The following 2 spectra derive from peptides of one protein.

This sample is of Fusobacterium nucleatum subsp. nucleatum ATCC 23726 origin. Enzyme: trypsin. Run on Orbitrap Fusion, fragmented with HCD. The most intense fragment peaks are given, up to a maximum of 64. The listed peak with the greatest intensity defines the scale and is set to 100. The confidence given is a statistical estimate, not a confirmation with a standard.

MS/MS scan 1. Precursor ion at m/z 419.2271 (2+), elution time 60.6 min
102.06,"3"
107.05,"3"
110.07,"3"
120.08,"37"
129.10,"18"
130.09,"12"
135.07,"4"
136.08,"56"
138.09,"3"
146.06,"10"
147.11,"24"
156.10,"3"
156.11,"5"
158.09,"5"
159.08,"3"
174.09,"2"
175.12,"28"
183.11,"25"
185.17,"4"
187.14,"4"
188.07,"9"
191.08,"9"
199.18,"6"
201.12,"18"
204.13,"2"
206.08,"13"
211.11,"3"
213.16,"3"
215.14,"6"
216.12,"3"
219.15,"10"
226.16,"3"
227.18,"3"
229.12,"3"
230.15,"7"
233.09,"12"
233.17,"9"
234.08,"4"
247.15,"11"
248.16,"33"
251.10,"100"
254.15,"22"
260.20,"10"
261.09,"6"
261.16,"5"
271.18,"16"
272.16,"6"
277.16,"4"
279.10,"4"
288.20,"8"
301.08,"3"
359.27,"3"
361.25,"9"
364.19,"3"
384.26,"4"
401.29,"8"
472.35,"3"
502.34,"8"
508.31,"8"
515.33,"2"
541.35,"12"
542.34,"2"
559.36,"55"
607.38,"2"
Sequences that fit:
1. DYGTLIR 98%
Identified fragments: y(1) 175.12, y(2) 288.20, y(3) 401.29, y(4) 502.34, y(5) 559.36, b(2) 279.10, y(1)-NH3 158.09, y(2)-NH3 271.18, y(3)-NH3 384.26, y(5)-H2O 541.35, y(5)-NH3 542.34, b(2)-H2O 261.09, a(2) 251.10, GT internal 159.08, TL-CO internal 187.14, LI-CO internal 199.18, TL internal 215.14, LI internal 227.18, GTL-H2O internal 254.15, GTL internal 272.16, imm(Y) 136.08

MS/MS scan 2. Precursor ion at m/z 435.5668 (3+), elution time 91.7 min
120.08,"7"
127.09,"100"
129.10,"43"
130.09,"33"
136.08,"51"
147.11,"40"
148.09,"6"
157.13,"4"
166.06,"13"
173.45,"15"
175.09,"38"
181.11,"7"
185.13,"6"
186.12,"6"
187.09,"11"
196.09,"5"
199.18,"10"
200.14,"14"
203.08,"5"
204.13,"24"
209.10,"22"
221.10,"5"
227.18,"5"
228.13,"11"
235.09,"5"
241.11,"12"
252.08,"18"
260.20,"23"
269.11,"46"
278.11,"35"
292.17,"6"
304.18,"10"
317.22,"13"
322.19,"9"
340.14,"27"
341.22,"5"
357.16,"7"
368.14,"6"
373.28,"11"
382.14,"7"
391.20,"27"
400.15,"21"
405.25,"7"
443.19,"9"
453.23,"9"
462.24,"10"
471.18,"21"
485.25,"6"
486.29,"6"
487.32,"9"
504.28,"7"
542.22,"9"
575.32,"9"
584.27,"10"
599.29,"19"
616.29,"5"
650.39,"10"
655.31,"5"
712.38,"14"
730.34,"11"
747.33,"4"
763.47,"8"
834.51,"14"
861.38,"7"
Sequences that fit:
1. AMMHALYNLLK 99%
Identified fragments: y(1) 147.11, y(2) 260.20, y(3) 373.28, y(4) 487.32, y(5) 650.39, y(6) 763.47, y(7) 834.51, y(8)(2+) 486.29, b(2) 203.08, b(4) 471.18, b(5) 542.22, b(6) 655.31, y(1)-H2O 129.10, y(1)-NH3 130.09, a(2) 175.09, a(4) 443.19, HAL internal 322.19, MHA internal 340.14, NLL internal 341.22, LYN internal 391.20, MMH internal 400.15, MHAL internal 453.23, ALYN internal 462.24, HALY internal 485.25, LYNL internal 504.28, imm(Y) 136.08

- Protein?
  CinA-like protein (FN1929, Q8RHR9).

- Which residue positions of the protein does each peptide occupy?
  DYGTLIR (208-214), AMMHALYNLLK (385-395).

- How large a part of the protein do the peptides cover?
  The protein has 402 residues and they cover 18 of them (4%).